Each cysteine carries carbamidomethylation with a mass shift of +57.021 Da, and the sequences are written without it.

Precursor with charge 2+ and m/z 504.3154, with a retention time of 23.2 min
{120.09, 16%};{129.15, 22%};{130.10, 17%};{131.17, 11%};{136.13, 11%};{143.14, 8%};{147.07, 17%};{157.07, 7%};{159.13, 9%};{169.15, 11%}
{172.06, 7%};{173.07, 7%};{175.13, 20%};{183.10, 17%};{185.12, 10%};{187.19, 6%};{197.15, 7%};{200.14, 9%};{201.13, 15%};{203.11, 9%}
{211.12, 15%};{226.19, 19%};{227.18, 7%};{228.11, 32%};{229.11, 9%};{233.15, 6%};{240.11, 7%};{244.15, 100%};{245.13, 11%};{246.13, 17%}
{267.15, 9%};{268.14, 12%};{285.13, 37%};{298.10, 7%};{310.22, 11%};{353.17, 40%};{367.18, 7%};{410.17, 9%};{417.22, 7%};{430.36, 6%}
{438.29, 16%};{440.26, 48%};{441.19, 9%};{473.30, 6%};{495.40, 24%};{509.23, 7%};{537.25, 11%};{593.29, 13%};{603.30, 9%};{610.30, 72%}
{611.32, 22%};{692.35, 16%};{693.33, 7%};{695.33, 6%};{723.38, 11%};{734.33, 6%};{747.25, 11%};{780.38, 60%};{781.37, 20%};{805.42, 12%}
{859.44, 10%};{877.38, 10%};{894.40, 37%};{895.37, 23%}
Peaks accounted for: 244.15 = y2, 610.30 = y6, 780.38 = y8, 440.26 = y4, 894.40 = y9, 285.13 = b3, 228.11 = b2, 495.40 = precursor-H2O++, 895.37 = y9 isotope, 129.15 = y1-H2O, 611.32 = y6 isotope, 781.37 = y8 isotope, 226.19 = y2-H2O, 147.07 = y1, 438.29 = b5-NH3, 211.12 = b2-NH3, 593.29 = y6-NH3, 268.14 = b3-NH3, 723.38 = y7, 441.19 = y4 isotope, 200.14 = a2, 267.15 = b3-H2O
Candidates, best first: {"INGLGLPVPK": 0.99}
Formula: C47H82N12O12
Precursor mass error: -1.3 ppm
Explained intensity: 59%
Bond coverage: 7 of 9
From protein: DnaJ protein homolog 1 (DnaJ-1, Q24133)
Protein positions: 291-300
Residues the ladder does not order: G5-L6, P7-V8

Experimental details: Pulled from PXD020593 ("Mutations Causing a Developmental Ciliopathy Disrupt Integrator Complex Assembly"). Organisms in this study: Drosophila melanogaster and Homo sapiens. Experimental condition: strain: S2. The enzyme used for digestion was trypsin. Spectra were acquired on Orbitrap Fusion. Low-resolution MS/MS; allow 0.5 m/z on fragment masses.